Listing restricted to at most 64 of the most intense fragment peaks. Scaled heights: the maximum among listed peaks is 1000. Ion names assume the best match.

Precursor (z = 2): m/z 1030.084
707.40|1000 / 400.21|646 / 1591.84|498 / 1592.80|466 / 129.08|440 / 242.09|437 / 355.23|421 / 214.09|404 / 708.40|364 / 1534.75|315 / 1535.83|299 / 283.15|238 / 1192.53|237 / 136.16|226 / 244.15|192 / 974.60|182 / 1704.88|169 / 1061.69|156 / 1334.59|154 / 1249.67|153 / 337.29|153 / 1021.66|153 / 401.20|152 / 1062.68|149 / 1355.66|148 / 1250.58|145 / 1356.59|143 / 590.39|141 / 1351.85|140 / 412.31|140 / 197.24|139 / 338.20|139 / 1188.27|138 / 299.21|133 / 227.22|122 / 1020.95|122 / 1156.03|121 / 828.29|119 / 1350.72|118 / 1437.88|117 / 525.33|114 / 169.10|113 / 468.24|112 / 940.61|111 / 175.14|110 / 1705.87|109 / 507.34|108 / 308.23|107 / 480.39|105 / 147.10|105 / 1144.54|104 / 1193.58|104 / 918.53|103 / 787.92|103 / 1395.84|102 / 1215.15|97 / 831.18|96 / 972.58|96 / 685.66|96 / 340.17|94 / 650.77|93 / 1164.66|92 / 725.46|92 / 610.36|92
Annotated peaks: 214.09: a2 | 242.09: b2 | 337.29: b3-H2O | 355.23: b3 | 400.21: y4 | 401.20: y4 M+1 | 468.24: b4 | 507.34: b5-H2O | 525.33: b5 | 610.36: y6 | 707.40: y7 | 708.40: y7 M+1 | 974.60: y10 | 1020.95: precursor-H2O++ | 1061.69: y11 | 1192.53: y12 | 1193.58: y12 M+1 | 1249.67: y13 | 1250.58: y13 M+1 | 1334.59: b14-H2O | 1350.72: y14 | 1437.88: y15 | 1534.75: y16 | 1535.83: y16 M+1 | 1591.84: y17 | 1592.80: y17 M+1 | 1704.88: y18 | 1705.87: y18 M+1
Putative peptide: QILLGPSTGMSGPLPPLPGKV
Confidence: 0.99
Not ruled out: none
PTMs: none | Intensity explained: 60% | Observed mass: 2058.153 Da | Residues the ladder does not order: Q1-I2, G12-L14, P16-L17, P18-V21

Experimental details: Material from Xenopus laevis was analysed. The sample: material: egg extract; extract: biotinylated H3.3 N-terminal tail peptide pull-down, streptavidin beads. The proteins had been digested by trypsin. Mass spectrometer Orbitrap Fusion, fragmentation HCD. Fragment masses are of low resolution, good to about 0.5 m/z.